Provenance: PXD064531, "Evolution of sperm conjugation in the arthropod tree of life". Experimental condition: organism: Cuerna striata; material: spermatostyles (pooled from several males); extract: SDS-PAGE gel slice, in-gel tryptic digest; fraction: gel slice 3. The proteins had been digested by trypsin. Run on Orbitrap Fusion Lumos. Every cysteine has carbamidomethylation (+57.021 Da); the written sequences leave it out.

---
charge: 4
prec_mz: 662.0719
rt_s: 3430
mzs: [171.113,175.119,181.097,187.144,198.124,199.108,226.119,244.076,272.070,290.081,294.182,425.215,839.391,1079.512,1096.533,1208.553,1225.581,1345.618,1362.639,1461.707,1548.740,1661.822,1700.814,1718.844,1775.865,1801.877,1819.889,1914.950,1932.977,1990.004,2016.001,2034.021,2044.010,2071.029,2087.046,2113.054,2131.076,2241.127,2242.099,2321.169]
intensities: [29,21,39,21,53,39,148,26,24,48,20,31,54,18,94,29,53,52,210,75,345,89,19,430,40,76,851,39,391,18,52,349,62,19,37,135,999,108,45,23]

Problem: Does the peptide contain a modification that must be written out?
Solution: Modifications to report: none.

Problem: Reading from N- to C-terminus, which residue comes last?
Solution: R (arginine).

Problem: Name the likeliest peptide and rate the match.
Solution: ECPQPTITGISVHETRPTSEYSR, probability 99%

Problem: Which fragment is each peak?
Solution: 2131.076 -> y19; 1819.889 -> y16; 1718.844 -> y15; 1932.977 -> y17; 2034.021 -> y18; 1548.740 -> y13; 1362.639 -> y11; 226.119 -> int PQ; 2113.054 -> y19-H2O; 2241.127 -> y20-H2O; 1096.533 -> y9; 1661.822 -> y14; 1801.877 -> y16-H2O; 1461.707 -> y12; 839.391 -> y7; 198.124 -> int PQ-CO; 1225.581 -> y10; 1345.618 -> y11-NH3; 2016.001 -> y18-H2O; 290.081 -> b2; 2242.099 -> y20-NH3; 1914.950 -> y17-H2O; 199.108 -> int PT; 181.097 -> int PT-H2O; 425.215 -> y3; 1208.553 -> y10-NH3; 171.113 -> int GI; 272.070 -> b2-H2O; 175.119 -> y1; 1079.512 -> b10-H2O